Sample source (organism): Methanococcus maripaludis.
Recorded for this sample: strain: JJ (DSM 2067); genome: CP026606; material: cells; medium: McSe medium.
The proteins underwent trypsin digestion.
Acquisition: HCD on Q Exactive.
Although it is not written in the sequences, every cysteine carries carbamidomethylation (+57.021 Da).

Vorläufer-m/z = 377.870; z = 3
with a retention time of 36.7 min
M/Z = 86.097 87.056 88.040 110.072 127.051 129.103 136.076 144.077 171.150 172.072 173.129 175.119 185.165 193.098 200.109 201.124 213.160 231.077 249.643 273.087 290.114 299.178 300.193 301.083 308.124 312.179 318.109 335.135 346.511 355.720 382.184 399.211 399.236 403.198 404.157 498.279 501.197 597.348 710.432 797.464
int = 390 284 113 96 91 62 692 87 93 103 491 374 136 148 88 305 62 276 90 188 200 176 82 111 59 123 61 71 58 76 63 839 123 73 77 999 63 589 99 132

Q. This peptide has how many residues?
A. Peptide length = 10 residues.

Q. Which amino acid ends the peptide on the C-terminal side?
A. The residue is arginine (R).

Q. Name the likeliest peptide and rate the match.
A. NGYSLVVSHR (99%)

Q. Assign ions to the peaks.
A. immonium L/I 86.097; a1 87.056; immonium H 110.072; immonium Y 136.076; a2 144.077; b2 172.072; internal SL-CO 173.129; y1 175.119; internal LV-CO 185.165; y3++ 200.109; internal SL 201.124; internal LV 213.160; y4++ 249.643; internal GYS-H2O 290.114; y5++ 299.178; internal SLV 300.193; internal GYS 308.124; y2 312.179; b3-NH3 318.109; b3 335.135; y6++ 355.720; y3-NH3 382.184; y3 399.211; y7++ 399.236; b4-H2O 404.157; y4 498.279; y5 597.348; y6 710.432; y7 797.464